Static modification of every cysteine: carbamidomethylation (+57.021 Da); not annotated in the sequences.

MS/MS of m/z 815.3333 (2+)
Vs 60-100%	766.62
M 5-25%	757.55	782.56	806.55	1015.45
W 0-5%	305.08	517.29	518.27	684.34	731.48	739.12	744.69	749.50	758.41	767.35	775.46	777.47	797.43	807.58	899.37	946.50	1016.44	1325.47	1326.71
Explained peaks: y5 = 517.29 | y6 +S[Phospho] = 684.34 | b8 = 946.50 | b9-H3PO4 = 1015.45 | precursor-H3PO4²⁺ = 766.62 | precursor-H2O²⁺ = 806.55 | y5 isotope = 518.27 | b9-H3PO4 isotope = 1016.44
ID: [Acetyl]-MNTGRESQS[Phospho]PDSAK (probable, 90%)
PTMs: acetylation on the N-terminus and phosphorylation on S9
Chemical formula: C60H101N20O29PS
Theoretical neutral mass: 1628.6502 Da
Intensity explained: 77%
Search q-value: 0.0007
Species: Mus musculus
Precursor neutral mass: 1628.652 Da
Order not shown by the fragments: M1-Q8, P10-K14

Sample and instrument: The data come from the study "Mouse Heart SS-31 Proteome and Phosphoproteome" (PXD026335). The biological material was derived from Mus musculus. Recorded for this sample: material: heart; extract: phosphopeptide enrichment (Fe-IMAC); method: LTQ Orbitrap Velos, CID ion trap MS/MS. The digest was prepared with trypsin. Precursors were fragmented using CID. The fragment scans are low resolution (about ±0.5 m/z).